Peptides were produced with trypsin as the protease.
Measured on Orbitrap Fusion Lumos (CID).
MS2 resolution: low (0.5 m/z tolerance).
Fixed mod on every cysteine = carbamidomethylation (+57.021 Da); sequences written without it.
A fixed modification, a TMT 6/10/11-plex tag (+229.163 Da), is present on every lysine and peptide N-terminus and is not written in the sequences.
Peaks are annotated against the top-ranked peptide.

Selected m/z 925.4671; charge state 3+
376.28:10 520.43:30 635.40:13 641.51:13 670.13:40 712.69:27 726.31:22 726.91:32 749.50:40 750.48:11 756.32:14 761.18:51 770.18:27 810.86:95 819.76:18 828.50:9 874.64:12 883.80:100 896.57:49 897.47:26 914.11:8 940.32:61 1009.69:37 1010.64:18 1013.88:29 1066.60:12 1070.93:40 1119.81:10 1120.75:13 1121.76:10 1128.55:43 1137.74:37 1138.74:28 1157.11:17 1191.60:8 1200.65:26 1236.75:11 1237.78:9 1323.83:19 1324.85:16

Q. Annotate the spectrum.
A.
| m/z | ion |
|---|---|
| 376.28 | y1 +K |
| 520.43 | y3 +GS |
| 635.40 | y4 +D |
| 749.50 | y5 +N |
| 896.57 | y6 +F |
| 1009.69 | y7 +L |
| 1137.74 | y8 +Q |
| 1236.75 | y9 +V |
| 1323.83 | y10 +S |
| 756.32 | b4 |
| 1066.60 | b6 +YF |
| 641.51 | b8^2+ +SQ |
| 670.13 | b9^2+ +G |
| 726.31 | b10^2+ +L |
| 770.18 | b11^2+ +S |
| 819.76 | b12^2+ +V |
| 883.80 | b13^2+ +Q |
| 940.32 | b14^2+ +L |
| 1013.88 | b15^2+ +F |
| 1070.93 | b16^2+ +N |
| 1120.75 | y8-17 |
| 761.18 | b11-18^2+ |
| 874.64 | b13-18^2+ |
| 750.48 | y5 isotope |
| 897.47 | y6 isotope |
| 1010.64 | y7 isotope |
| 1121.76 | y8-17 isotope |
| 1138.74 | y8 isotope |
| 1237.78 | y9 isotope |
| 1324.85 | y10 isotope |

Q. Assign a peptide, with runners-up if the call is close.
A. EMEHYFSQGLSVQLFNDGSK
Reliability: near certain

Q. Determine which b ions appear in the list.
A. b4, b6, b8, b9, b10, b11, b12, b13, b14, b15 and b16.

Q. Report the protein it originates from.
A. Phosphoacetylglucosamine mutase (PGM3, O95394), residues 223 to 242.

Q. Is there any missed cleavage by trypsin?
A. None present.